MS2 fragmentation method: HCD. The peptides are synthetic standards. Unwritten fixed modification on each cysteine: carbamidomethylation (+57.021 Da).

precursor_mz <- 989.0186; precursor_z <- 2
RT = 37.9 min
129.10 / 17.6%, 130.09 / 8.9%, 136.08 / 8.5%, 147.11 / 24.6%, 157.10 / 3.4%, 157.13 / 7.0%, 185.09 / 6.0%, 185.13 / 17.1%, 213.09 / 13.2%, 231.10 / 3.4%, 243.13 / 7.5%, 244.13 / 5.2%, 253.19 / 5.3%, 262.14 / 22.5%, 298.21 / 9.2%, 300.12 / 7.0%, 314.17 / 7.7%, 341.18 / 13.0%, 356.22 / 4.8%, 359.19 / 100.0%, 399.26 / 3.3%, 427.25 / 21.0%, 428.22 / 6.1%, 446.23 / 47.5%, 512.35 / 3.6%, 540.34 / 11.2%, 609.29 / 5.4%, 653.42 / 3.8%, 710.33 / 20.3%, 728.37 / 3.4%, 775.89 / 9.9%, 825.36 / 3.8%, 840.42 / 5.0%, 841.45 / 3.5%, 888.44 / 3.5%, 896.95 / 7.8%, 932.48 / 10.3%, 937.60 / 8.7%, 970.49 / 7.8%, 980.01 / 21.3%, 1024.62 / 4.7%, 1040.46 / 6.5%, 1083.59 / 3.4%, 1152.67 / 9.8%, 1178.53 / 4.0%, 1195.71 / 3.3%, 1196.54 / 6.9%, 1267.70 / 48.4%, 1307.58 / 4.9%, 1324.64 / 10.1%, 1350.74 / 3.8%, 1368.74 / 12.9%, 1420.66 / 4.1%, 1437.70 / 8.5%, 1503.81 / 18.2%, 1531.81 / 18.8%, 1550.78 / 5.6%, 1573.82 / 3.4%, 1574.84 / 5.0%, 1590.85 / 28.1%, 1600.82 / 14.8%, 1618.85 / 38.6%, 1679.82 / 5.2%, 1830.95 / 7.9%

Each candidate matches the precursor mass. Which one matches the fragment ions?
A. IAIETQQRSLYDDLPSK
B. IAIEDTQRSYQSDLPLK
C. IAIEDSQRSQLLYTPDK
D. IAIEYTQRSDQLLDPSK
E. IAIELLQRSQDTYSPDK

(E)
Totals of matched b and y ions: 11 for A, 11 for B, 14 for C, 13 for D and 29 for E.

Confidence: 0.99
Fragment ions: 129.10 (y1-H2O+); 130.09 (y1-NH3+); 136.08 (imm Y); 147.11 (y1+); 157.10 (int. SP-CO); 157.13 (a2+); 185.09 (int. SP); 185.13 (b2+); 213.09 (int. PD); 243.13 (int. IE); 244.13 (y2-H2O+); 262.14 (y2+); 298.21 (b3+); 300.12 (int. SPD); 314.17 (int. AIE); 341.18 (y3-H2O+); 356.22 (int. IEL); 359.19 (y3+); 399.26 (a4+); 427.25 (b4+); 428.22 (y4-H2O+); 446.23 (y4+); 512.35 (a5+); 540.34 (b5+); 609.29 (y5+); 653.42 (b6+); 710.33 (y6+); 775.89 (y13++); 825.36 (y7+); 840.42 (y14++); 888.44 (y15-NH3++); 896.95 (y15++); 932.48 (y16++); 937.60 (b8+); 980.01 (parent-H2O++); 1024.62 (b9+); 1040.46 (y9+); 1152.67 (b10+); 1178.53 (y10-H2O+); 1196.54 (y10+); 1267.70 (b11+); 1307.58 (y11-NH3+); 1350.74 (b12-H2O+); 1368.74 (b12+); 1420.66 (y12-NH3+); 1437.70 (y12+); 1503.81 (a13+); 1531.81 (b13+); 1550.78 (y13+); 1590.85 (a14+); 1600.82 (b14-H2O+); 1618.85 (b14+); 1679.82 (y14+); 1830.95 (b16+)